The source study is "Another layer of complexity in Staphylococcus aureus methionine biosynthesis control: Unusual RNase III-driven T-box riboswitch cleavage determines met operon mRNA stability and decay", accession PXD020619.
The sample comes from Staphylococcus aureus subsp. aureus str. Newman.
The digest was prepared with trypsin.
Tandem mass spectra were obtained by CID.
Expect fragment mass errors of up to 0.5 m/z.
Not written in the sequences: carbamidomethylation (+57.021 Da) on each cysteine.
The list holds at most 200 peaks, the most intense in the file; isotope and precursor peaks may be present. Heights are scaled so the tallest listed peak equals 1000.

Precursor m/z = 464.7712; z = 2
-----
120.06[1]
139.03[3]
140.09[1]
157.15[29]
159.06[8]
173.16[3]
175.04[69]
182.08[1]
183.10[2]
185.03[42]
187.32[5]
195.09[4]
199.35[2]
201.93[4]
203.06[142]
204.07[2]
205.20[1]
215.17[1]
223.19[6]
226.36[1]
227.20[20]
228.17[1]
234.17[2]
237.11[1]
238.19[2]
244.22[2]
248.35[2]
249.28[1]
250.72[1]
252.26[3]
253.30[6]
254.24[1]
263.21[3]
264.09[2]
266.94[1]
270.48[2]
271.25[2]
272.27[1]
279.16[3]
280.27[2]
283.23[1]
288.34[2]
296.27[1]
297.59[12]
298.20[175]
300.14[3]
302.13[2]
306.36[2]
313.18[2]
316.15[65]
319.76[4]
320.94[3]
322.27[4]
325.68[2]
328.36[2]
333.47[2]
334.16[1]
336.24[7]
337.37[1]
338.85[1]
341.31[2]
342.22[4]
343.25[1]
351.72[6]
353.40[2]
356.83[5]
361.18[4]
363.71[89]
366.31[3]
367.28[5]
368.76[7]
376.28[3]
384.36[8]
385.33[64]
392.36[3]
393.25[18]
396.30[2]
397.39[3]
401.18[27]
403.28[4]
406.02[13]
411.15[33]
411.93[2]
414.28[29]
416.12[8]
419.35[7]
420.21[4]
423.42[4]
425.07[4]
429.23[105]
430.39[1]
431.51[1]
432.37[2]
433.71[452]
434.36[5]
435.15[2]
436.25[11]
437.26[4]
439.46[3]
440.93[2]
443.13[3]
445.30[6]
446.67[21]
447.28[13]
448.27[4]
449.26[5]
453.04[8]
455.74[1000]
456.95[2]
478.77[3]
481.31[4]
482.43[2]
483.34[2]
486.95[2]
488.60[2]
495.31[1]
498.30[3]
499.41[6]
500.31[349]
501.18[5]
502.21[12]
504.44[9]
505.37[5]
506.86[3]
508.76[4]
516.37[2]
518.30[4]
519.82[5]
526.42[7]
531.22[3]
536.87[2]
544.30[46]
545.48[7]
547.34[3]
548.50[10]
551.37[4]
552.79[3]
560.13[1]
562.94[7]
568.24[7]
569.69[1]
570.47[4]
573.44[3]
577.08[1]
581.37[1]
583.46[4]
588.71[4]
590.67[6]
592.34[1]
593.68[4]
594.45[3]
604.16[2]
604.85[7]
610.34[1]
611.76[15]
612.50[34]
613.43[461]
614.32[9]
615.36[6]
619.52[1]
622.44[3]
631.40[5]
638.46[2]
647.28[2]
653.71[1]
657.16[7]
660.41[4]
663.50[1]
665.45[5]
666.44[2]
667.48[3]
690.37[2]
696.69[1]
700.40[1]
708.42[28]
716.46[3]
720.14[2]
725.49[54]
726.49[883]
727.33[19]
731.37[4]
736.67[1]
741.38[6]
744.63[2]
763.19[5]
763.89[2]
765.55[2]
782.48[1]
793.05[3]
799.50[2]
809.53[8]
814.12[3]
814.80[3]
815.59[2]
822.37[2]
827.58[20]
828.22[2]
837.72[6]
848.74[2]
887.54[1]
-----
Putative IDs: {"TTLLDSIR(+10)": "very high"}
PTMs: a heavy SILAC label on R8
Elemental formula: C33[13C]6H71N7[15N]4O14
Monoisotopic mass: 927.5265 Da
Backbone bonds with an ion: 5 of 7
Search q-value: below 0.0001
From protein: Translation initiation factor IF-2 (infB, A6QGG8)
Location: 223-230
Neutral mass: 927.528 Da
Residues the ladder does not order: S6-R8
Peak identities:
385.33 y3
500.31 y4
613.43 y5
726.49 y6
363.71 y6²⁺
414.28 y7²⁺
203.06 b2
316.15 b3
429.23 b4
544.30 b5
708.42 y6-H2O
411.15 b4-H2O
175.04 a2
401.18 a4
298.20 y2 or b3-H2O
455.74 parent-H2O²⁺
430.39 b4 M+1
501.18 y4 M+1
545.48 b5 M+1
614.32 y5 M+1
727.33 y6 M+1